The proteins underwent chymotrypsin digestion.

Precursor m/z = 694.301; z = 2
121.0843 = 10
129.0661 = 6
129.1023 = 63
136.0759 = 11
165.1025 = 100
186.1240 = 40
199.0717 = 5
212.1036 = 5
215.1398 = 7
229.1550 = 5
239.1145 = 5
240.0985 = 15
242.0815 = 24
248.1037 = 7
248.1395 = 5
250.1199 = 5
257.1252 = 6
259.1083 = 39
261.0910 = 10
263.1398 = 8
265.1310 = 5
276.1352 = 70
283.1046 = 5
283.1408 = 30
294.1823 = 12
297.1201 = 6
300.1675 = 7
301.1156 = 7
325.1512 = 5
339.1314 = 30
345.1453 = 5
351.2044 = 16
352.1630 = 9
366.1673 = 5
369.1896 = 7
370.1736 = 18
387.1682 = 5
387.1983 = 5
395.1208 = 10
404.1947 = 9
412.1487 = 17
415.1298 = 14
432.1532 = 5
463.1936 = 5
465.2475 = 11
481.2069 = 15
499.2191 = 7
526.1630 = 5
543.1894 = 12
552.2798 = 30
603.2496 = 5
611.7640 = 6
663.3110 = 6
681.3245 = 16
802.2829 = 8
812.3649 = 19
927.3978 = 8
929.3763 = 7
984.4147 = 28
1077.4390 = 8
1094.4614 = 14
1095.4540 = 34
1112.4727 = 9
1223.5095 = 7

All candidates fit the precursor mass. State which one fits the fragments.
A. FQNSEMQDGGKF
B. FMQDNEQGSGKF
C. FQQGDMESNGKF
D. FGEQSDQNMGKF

It is C, FQQGDMESNGKF. b and y ions matched to peaks: 5 for A, 3 for B, 12 for C and 3 for D.

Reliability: high, 99%
Ion assignments: {"248.1395": "a2", "259.1083": "b2-NH3", "276.1352": "b2", "294.1823": "y2", "300.1675": "int(NGK)", "301.1156": "int(QGD)", "351.2044": "y3", "387.1682": "b3-NH3", "387.1983": "int(SNGK)", "404.1947": "b3", "432.1532": "int(QGDM)", "465.2475": "y4", "552.2798": "y5", "603.2496": "b11-NH3²⁺", "611.7640": "b11²⁺", "663.3110": "y6-H2O", "681.3245": "y6", "812.3649": "y7", "927.3978": "y8", "984.4147": "y9", "1094.4614": "y10-H2O", "1095.4540": "y10-NH3", "1112.4727": "y10", "1223.5095": "y11-NH3"}